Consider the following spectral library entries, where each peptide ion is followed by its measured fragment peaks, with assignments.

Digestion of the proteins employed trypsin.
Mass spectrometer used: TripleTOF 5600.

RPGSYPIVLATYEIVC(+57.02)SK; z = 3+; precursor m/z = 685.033
237.12;12 = internal TY-CO
265.12;12 = internal TY
293.12;14 = internal YE
394.17;41 = y(3)
394.19;23
493.24;21 = y(4)
493.26;30
533.28;18
561.28;50 = b(5)
606.32;14 = y(5)
606.34;34
658.34;16 = b(6)
679.04;32 = precursor-H2O^3+
735.37;43 = y(6)
743.41;22
771.39;12
771.42;77 = b(7)
780.93;14 = b(14)^2+
842.49;40 = a(8)
870.49;100 = b(8)
870.49;25
870.52;12
898.42;27 = y(7)
898.45;25
983.57;32 = b(9)
983.57;30
999.46;19
999.50;29 = y(8)
1000.48;14
1052.52;19 = y(9)-H2O
1054.61;23 = b(10)
1054.63;12
1070.53;69 = y(9)
1137.65;32 = b(11)-H2O
1155.67;18 = b(11)
1183.62;21 = y(10)
1282.69;15 = y(11)
1300.70;19 = b(12)-H2O
1447.76;33 = b(13)
1659.92;31 = b(15)
P(correct): 99%

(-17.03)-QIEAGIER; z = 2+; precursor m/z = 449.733
102.05;20 = imm. E
116.07;5
129.07;10 = internal AG
130.06;4
143.12;7 = internal GI-CO
155.08;4
158.09;6 = y(1)-NH3
171.11;3 = internal GI
175.12;16 = y(1)
183.07;5
197.13;37 = a(2)
201.09;3 = internal EA
225.12;30 = b(2)
227.10;7
241.13;6
258.11;5 = internal EAG
269.12;14
286.15;6 = y(2)-H2O
287.14;8 = y(2)-NH3
304.16;44 = y(2)
325.19;11
326.18;6 = a(3)
353.18;5
354.17;30 = b(3)
400.22;4 = y(3)-NH3
417.24;15 = y(3)
425.20;14 = b(4)
456.25;3 = y(4)-H2O
457.25;4 = y(4)-NH3
474.26;100 = y(4)
482.22;9 = b(5)
482.23;9
503.26;4
545.30;83 = y(5)
567.31;3
656.32;4
656.34;9 = y(6)-H2O
674.34;21 = y(6)
674.38;5
689.34;4
P(correct): 99%